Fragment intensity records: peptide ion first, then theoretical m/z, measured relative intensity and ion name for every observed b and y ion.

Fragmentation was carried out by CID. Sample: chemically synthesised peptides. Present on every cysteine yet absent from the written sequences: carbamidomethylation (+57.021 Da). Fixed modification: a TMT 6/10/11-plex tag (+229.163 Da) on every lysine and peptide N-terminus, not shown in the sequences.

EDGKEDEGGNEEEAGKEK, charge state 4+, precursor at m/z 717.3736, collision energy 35
330.883 2 y5+++
359.213 5 b1
376.276 8 y1
431.792 1 y3++
444.763 3 b4++
460.302 6 y4++
474.240 33 b2
495.821 24 y5++
505.318 5 y2
509.284 9 b5++
531.261 19 b3
560.342 11 y6++
566.798 59 b6++
578.969 2 y12+++
617.311 2 y13+++
624.864 12 y7++
631.319 18 b7++
659.830 6 b8++
660.325 5 y14+++
688.341 4 b9++
689.385 6 y8++
745.362 5 b10++
746.406 4 y9++
774.917 6 y10++
779.411 1 y15+++
788.059 8 b16+++
798.418 100 y16+++
803.428 18 y11++
809.883 11 b11++
831.073 12 b17+++
836.760 7 y17+++
867.949 57 y12++
874.405 15 b12++
888.519 1 b4
919.598 3 y4
925.463 10 y13++
938.926 8 b13++
974.445 5 b14++
989.984 2 y14++
990.635 4 y5
1002.955 1 b15++
1017.562 1 b5
1119.677 7 y6
1132.589 2 b6
1168.613 1 y15++

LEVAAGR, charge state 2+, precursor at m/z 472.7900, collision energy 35
175.119 28 y1
232.140 3 y2
303.178 8 y3
343.254 46 b1
374.215 14 y4
571.365 45 b3
602.326 66 y6
642.402 100 b4
713.440 73 b5
770.461 75 b6

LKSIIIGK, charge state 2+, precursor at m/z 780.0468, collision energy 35
343.254 14 b1
376.276 28 y1
433.297 100 y2
450.818 9 b4++
507.360 22 b5++
546.381 72 y3
563.902 18 b6++
592.413 4 b7++
608.923 45 y7++
659.465 56 y4
700.512 69 b2
772.549 19 y5
787.544 20 b3
859.581 60 y6
900.628 58 b4
1013.712 84 b5
1126.796 96 b6
1183.818 31 b7
1216.839 32 y7

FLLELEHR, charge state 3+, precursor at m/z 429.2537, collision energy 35
156.593 11 y2++
175.119 16 y1
221.114 6 y3++
277.656 64 y4++
312.178 66 y2
342.177 22 y5++
377.239 9 b1
398.719 8 y6++
441.220 85 y3
490.323 100 b2
554.305 89 y4
556.321 19 b7++
603.407 88 b3
683.347 35 y5
732.449 94 b4
796.431 1 y6
845.533 9 b5
974.576 7 b6

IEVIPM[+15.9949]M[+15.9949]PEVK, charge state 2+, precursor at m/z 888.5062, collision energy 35
343.254 5 b1
376.276 9 y1
472.297 20 b2
475.344 7 y2
546.785 3 y7++
571.365 43 b3
604.387 2 y3
684.449 100 b4
701.440 14 y4
717.383 1 y10++
781.502 2 b5
848.475 3 y5
928.538 2 b6
995.510 1 y6
1075.573 4 b7
1092.563 56 y7
1205.647 8 y8
1301.668 3 b9
1304.716 4 y9
1400.737 4 b10
1433.758 4 y10

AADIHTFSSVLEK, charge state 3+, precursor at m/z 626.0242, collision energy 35
301.207 2 b1
359.239 4 y4++
369.211 17 b5++
372.244 1 b2
376.276 25 y1
419.735 23 b6++
487.271 100 b3
493.269 23 b7++
505.318 43 y2
519.805 3 y7++
536.785 52 b8++
570.329 14 y8++
580.301 26 b9++
600.355 17 b4
618.402 66 y3
629.835 2 b10++
638.859 5 y9++
686.377 81 b11++
695.401 79 y10++
717.471 24 y4
737.414 16 b5
750.898 26 b12++
752.914 3 y11++
804.503 34 y5
838.462 3 b6
891.535 25 y6
985.530 8 b7
1038.603 12 y7
1139.651 6 y8